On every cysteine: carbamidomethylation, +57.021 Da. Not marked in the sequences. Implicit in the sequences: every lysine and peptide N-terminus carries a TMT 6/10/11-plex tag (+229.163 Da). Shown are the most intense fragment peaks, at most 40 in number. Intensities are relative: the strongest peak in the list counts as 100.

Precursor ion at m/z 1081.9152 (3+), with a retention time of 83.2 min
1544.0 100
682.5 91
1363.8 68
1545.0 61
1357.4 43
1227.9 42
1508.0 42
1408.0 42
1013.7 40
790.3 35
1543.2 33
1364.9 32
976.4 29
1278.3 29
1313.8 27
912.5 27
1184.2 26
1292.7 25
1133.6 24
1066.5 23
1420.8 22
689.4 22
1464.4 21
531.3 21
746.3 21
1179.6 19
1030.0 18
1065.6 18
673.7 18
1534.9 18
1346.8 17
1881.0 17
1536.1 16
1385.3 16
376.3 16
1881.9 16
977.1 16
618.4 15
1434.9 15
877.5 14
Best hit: SLTSATSTSNIQSSASQPPRPQQGQVK
Match confidence: confident, 99%
Formula: C130[13C]8H233N39[15N]2O48 | Theoretical neutral mass: 3242.7261 Da | Precursor error: -0.7 ppm | Intensity explained: 66% | Cleavages seen: 16 of 26 | Taxon: Homo sapiens | Order taken from the database: S13-Q17, P18-R20, P21-Q25
Ions assigned:
1544.0 100 (?)
682.5 91 (y10^2)
1363.8 68 (y10)
1545.0 61 (?)
1357.4 43 (y24^2)
1227.9 42 (y21^2)
1508.0 42 (?)
1408.0 42 (y25^2)
1013.7 40 (y7)
790.3 35 (?)
1543.2 33 (?)
1364.9 32 (y10 isotope)
976.4 29 (y16^2)
1278.3 29 (y22^2)
1313.8 27 (y23^2)
912.5 27 (y15^2)
1184.2 26 (y20^2)
1292.7 25 (b11 or b23^2)
1133.6 24 (y19^2)
1066.5 23 (?)
1420.8 22 (b12)
689.4 22 (b5)
1464.4 21 (y26^2)
531.3 21 (b3)
746.3 21 (?)
1179.6 19 (b10)
1030.0 18 (?)
1065.6 18 (b9)
673.7 18 (?)
1534.9 18 (?)
1346.8 17 (y10-NH3)
1881.0 17 (b17)
1536.1 16 (?)
1385.3 16 (b25^2)
376.3 16 (y1)
1881.9 16 (b17 isotope)
977.1 16 (?)
618.4 15 (b4)
1434.9 15 (b26^2)
877.5 14 (b7)

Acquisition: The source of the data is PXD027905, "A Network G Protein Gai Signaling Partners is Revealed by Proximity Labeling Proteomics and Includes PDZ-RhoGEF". organism=Homo sapiens. The study used BioID2 proximity labeling in intact cells to find proteins that selectively interact with the GTP-bound (active) form of Gαi1. Biotinylated proteins from cells expressing BioID2-tagged Gαi1 constructs, including a constitutively active mutant, were compared by TMT 10-plex quantitative proteomics. All conditions are multiplexed in one pooled, fractionated sample. The peptides come from proteins digested with trypsin. Precursors were fragmented using CID; instrument: Orbitrap Fusion. Fragments were measured at unit resolution, so match them within 0.5 m/z.